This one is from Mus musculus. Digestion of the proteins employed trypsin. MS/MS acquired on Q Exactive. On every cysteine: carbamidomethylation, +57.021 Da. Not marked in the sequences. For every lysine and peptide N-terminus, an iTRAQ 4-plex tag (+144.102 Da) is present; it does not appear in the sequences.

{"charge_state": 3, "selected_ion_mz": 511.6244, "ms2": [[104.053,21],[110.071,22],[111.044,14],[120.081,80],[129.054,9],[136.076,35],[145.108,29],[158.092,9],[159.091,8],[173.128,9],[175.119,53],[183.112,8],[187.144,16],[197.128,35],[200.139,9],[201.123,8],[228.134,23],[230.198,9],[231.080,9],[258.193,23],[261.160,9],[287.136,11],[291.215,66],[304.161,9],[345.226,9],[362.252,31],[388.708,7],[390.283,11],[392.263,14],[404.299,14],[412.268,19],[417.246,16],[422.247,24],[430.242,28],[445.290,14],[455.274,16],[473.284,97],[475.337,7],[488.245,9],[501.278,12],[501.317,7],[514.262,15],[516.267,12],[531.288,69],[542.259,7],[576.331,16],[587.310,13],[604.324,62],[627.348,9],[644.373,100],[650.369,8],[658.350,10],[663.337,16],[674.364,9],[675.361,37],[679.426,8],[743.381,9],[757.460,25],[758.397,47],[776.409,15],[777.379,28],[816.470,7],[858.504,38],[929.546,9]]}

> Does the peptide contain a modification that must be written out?
No.

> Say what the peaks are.
y1 +R 175.12 | y2 +E 304.16 | y3 +L 417.25 | y4 +N 531.29 | y5 +L 644.37 | y6 +I 757.46 | y7 +T 858.50 | y8 +A 929.55 | b1 +L 258.19 | b2 +S 345.23 | b3 +Q 473.28 | b4 +M 604.32 | b5 +A 675.36 | b6 +T 776.41 | y1-NH3 158.09 | y2-NH3 287.14 | y4-NH3 514.26 | y5-NH3 627.35 | b3-H2O 455.27 | b6-H2O 758.40 | a1 230.20 | a3 445.29 | a4 576.33 | internal-LN-CO 200.14 | internal-LN 228.13 | immonium M 104.05 | intact tag 145.11

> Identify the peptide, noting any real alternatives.
LSQMATILNLER
Probability correct: 99%

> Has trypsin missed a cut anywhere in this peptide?
Missed cleavages: none.

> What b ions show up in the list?
b1, b2, b3, b4, b5 and b6.

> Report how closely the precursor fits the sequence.
From the calculated m/z, 511.6244, an error of 0.0 ppm follows.

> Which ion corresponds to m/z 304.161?
mz=304.161; ion=y2; description=the last 2 residues (ER), charge 1+